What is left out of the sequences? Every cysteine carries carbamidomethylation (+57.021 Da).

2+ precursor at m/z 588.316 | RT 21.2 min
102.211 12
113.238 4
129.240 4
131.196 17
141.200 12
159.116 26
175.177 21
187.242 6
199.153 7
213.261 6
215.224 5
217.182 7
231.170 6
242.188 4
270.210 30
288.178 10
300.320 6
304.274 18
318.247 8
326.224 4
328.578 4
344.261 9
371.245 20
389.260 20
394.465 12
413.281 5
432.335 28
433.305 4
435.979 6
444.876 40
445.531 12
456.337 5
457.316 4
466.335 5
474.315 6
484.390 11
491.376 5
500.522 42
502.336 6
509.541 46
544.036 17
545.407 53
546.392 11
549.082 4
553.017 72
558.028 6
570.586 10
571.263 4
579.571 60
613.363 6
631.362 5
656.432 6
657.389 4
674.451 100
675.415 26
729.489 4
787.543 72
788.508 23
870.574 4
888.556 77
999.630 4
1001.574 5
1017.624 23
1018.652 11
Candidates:
1) ASETLELKER | 60%
2) none of these | 40%
Fragment annotation: no assignments

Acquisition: Recorded for this sample: run type: standard. Note that fragmentation was by HCD. The peptides are synthetic standards.